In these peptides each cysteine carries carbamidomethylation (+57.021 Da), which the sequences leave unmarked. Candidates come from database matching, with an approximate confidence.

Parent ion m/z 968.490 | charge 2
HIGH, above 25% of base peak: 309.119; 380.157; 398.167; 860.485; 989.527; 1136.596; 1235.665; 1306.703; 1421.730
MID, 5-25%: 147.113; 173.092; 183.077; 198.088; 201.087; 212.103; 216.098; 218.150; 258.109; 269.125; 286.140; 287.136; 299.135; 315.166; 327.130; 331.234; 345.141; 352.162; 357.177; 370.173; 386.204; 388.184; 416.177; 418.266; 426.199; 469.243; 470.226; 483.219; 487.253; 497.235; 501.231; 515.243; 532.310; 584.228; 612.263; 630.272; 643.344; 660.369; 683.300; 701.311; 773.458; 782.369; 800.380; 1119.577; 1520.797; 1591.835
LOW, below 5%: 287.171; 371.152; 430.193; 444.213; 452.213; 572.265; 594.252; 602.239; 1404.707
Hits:
1. EAGSAVDAVFESIQNSLAK	99%
Modifications: none; Molecular formula: C83H134N22O31; Explained intensity: 81%; Cleavages seen: 17 of 18; Observed mass: 1934.965 Da; Stretches of unproven order: E1-A2
Ions assigned:
y10 1136.596
y13 1421.730
b5-H2O 398.167
y11 1235.665
y8 860.485
y9 989.527
y12 1306.703
y14 1520.797
b6-H2O 497.235
y6 660.369
b5 416.177
b4-H2O 327.130
b8-H2O 683.300
y5 532.310
b8 701.311
b7-H2O 612.263
y4 418.266
internal AVD 286.140
y7 773.458
y2 218.150
b6 515.243
internal AGS-H2O 198.088
b4 345.141
internal NSLA 386.204
b2 201.087
a6 487.253
y6-NH3 643.344
b2-H2O 183.077
y15 1591.835
b9-H2O 782.369
b7 630.272
b9 800.380
internal AGSA 287.136
a5 388.184
internal NSL 315.166
internal AGS 216.098
internal AVDA 357.177
y3 331.234
b3 258.109
y10-NH3 1119.577
a2 173.092
y1 147.113
y13-NH3 1404.707

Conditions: The material is from Staphylococcus aureus. Conditions of this sample: material: cytoplasmic proteins; method: label-free nanoLC-MS/MS. The peptides result from digestion with trypsin.